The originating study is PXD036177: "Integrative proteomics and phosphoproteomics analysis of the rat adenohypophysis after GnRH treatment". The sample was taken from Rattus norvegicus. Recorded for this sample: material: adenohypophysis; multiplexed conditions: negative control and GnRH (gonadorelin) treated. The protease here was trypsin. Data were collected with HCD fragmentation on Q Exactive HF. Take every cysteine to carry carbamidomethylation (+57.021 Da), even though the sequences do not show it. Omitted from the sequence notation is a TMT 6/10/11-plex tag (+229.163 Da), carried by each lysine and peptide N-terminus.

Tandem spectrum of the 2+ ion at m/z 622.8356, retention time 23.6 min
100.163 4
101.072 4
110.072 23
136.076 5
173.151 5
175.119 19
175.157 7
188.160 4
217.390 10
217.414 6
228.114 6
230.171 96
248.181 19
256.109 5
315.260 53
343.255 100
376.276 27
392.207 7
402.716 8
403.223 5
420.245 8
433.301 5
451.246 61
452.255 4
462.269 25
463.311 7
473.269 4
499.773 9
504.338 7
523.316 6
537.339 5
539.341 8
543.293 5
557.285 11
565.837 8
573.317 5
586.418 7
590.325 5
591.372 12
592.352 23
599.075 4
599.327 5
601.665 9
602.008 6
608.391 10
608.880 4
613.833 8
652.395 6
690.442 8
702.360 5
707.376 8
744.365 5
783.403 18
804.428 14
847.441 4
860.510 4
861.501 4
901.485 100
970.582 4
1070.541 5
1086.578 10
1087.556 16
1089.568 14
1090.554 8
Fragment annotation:
ion	m/z
H immonium	110.072
y1	175.119
whole tag	230.171
a1	315.260
b1	343.255
b5^2+	392.207
y4	462.269
b3	537.339
precursor-18^2+	613.833
b5	783.403
b8	1070.541
Ranked matches: {"LGHMDLSSR": 0.90}
Error: +1.6 ppm; Matched intensity: 39%; Bonds covered: 4 of 8; Observed mass: 1243.657 Da